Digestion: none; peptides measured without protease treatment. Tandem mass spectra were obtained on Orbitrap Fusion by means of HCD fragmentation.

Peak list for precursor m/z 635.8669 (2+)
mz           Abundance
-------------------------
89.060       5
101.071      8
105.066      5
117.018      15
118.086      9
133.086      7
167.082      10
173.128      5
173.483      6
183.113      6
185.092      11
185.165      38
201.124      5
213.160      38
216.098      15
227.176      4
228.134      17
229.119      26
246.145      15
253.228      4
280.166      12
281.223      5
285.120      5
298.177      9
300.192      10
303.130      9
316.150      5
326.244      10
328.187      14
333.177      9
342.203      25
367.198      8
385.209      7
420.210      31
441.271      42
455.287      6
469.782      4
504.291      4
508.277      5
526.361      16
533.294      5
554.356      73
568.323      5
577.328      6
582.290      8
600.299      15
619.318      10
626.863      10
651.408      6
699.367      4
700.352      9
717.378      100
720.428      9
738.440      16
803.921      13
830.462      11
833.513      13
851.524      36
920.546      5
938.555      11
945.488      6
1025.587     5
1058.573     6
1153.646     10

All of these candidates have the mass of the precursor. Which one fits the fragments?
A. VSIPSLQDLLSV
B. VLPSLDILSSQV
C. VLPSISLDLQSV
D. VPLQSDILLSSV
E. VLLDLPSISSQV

Candidate E. The b and y ions that match come to 3 for A, 12 for B, 6 for C, 2 for D and 19 for E.

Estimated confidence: firm
Assignments:
m/z 101.071: immonium Q
m/z 118.086: y1
m/z 167.082: internal PS-H2O
m/z 173.128: internal SI-CO
m/z 183.113: internal SI-H2O
m/z 185.092: internal PS
m/z 185.165: a2
m/z 201.124: internal SI
m/z 213.160: b2
m/z 216.098: internal SQ
m/z 227.176: internal LL
m/z 228.134: y2-H2O
m/z 229.119: y2-NH3
m/z 246.145: y2
m/z 280.166: internal LPS-H2O
m/z 285.120: internal SSQ-H2O
m/z 298.177: internal LPS
m/z 303.130: internal SSQ
m/z 316.150: y3-NH3
m/z 326.244: b3
m/z 333.177: y3
m/z 342.203: internal LLD
m/z 385.209: internal PSIS
m/z 420.210: y4
m/z 441.271: b4
m/z 455.287: internal LLDL
m/z 526.361: a5
m/z 533.294: y5
m/z 554.356: b5
m/z 600.299: internal PSISSQ
m/z 626.863: p-H2O 2+
m/z 651.408: b6
m/z 699.367: y7-H2O
m/z 700.352: y7-NH3
m/z 717.378: y7
m/z 720.428: b7-H2O
m/z 738.440: b7
m/z 830.462: y8
m/z 833.513: b8-H2O
m/z 851.524: b8
m/z 920.546: b9-H2O
m/z 938.555: b9
m/z 945.488: y9
m/z 1025.587: b10
m/z 1058.573: y10
m/z 1153.646: b11